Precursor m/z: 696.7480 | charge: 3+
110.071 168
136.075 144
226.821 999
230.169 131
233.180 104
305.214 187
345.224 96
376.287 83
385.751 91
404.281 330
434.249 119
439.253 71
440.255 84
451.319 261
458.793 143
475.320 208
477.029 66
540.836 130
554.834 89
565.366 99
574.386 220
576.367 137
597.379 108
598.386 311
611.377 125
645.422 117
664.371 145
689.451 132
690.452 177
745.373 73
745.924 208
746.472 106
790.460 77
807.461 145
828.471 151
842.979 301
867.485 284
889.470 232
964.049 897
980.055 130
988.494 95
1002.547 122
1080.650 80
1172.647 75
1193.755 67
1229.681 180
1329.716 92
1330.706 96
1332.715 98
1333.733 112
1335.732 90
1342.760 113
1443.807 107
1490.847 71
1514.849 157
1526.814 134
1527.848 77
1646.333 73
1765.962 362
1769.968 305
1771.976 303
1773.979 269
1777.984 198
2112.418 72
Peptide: [TMTpro]-VAVATIGAVLPGDFK[TMTpro] with a sodium ion in place of a proton (+21.982 Da); the site is not settled (strong)
Observed mass: 2087.222 Da
Interpreted peaks: 305.214 is tag ion, 376.287 is a1, 404.281 is b1, 451.319 is y1, 475.320 is b2, 574.386 is b3, 598.386 is y2, 645.422 is b4, 746.472 is b5, 807.461 is y13(2+), 842.979 is y14(2+), 889.470 is y5, 1002.547 is y6, 1172.647 is y8, 1229.681 is y9, 1342.760 is y10, 1443.807 is y11, 1490.847 is b13, 1514.849 is y12

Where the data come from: Proteolysis was carried out with trypsin. The spectra were recorded on Orbitrap Fusion Lumos.